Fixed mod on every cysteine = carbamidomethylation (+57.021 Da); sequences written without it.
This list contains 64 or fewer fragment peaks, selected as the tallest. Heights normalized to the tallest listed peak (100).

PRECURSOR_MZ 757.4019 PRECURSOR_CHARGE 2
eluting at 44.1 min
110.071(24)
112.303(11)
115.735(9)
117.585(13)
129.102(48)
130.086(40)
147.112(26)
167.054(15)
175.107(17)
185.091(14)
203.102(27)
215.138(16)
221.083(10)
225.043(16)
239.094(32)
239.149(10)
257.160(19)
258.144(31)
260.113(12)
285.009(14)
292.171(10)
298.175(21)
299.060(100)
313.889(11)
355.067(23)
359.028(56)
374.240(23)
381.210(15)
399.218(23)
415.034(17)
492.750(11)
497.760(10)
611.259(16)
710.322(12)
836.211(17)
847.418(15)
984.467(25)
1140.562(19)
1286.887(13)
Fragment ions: {"110.071": "immonium H", "129.102": "y1-18", "130.086": "y1-17", "147.112": "y1", "175.107": "a2", "185.091": "b2-18", "203.102": "b2", "257.160": "y2-18", "258.144": "y2-17", "298.175": "b3-18", "374.240": "y3", "399.218": "b4-18", "492.750": "y8^2", "847.418": "y7", "1140.562": "b10"}
Rank 1: TTLTLHCIAEVQK, probable, 90%
Modifications: only the fixed ones
Mass error: -5.1 ppm
Backbone bonds with an ion: 5 of 12
Source protein: Protein RecA (recA, A0A0K2GE94)
Species: Nitrospira moscoviensis
Observed mass: 1512.789 Da
Residues whose order the peaks leave open: L3-L5, C7-E10, V11-Q12

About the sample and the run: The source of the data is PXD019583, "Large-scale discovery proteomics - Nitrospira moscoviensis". Species of origin: Nitrospira moscoviensis. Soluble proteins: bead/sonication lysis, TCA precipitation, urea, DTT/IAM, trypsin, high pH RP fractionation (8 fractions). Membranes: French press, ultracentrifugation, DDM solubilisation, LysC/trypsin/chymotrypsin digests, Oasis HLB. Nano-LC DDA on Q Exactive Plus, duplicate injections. Experimental condition: run type: fraction series; strain: M-1; genome: NZ_CP011801.1; material: cells; medium: NOB mineral salts medium with nitrite; setting: membrane bioreactor, steady state; extract: soluble protein fraction, high pH reversed-phase fractionated; fraction: high pH fraction 5. The peptides come from proteins digested with trypsin.